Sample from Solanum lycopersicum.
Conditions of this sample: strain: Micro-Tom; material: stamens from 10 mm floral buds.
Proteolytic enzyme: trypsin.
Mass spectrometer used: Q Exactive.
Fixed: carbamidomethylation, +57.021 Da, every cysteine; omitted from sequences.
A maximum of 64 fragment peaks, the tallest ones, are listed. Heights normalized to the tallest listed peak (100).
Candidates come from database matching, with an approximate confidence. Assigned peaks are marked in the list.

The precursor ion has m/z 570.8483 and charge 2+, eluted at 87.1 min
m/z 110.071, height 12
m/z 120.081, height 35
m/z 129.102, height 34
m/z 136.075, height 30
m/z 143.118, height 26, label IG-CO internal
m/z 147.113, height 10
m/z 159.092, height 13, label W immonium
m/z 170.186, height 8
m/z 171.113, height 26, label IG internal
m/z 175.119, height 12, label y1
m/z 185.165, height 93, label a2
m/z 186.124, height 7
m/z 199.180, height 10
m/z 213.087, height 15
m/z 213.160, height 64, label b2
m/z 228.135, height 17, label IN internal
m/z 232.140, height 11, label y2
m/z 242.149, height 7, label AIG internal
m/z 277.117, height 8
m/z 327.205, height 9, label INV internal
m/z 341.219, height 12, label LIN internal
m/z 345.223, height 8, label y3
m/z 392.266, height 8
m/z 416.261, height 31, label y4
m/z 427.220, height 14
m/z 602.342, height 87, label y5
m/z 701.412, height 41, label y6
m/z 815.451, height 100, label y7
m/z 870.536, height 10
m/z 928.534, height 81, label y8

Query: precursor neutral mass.
1139.682 Da, obtained as 2 × (m/z − 1.00728).

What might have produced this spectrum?
VLINVWAIGR
Confidence: very high

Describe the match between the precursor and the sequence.
The mass error is +0.5 ppm, as the calculated m/z is 570.8480.

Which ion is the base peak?
m/z 815.451, ion y7, the last 7 residues (NVWAIGR), charge 1+.